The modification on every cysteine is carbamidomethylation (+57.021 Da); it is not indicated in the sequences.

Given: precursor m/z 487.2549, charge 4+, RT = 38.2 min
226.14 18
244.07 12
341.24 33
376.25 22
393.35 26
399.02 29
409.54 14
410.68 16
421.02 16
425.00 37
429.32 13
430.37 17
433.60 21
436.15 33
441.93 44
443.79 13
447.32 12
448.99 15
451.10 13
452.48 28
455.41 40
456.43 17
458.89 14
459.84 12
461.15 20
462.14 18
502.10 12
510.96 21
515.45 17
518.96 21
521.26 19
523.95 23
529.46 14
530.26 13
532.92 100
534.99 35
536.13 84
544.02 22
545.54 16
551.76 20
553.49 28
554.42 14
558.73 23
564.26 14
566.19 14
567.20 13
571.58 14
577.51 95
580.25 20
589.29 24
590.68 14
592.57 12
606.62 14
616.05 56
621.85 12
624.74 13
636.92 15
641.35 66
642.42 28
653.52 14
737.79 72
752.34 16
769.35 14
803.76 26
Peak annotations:
ion	m/z
y2	244.07
y3	341.24
y4	455.41
y6	641.35
y7	769.35
y8 2+	441.93
y13 2+	737.79
y14 3+	534.99
y15 3+	577.51
b9 2+	532.92
b10 2+	589.29
b11 2+	653.52
b11 3+	436.15
b14 2+	803.76
b14 3+	536.13
y6 iso1	642.42
Top hit: TDKKPEVEHLQGENPPK
Chance of being right: 0.99
Formula: C84H136N24O29
Intensity explained: 45%
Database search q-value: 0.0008
Organism: Schizosaccharomyces pombe
Neutral mass: 1944.990 Da
Peptide ends: one end was not made by the enzyme

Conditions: The sample analysed here came from Schizosaccharomyces pombe OY26. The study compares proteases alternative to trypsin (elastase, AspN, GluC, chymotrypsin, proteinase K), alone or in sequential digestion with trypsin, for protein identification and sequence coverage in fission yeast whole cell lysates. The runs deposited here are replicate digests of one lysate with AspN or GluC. Cleaved with Asp-N. The fragmentation method was CID, and the measurements were made on LTQ Orbitrap Elite. Expect fragment mass errors of up to 0.5 m/z.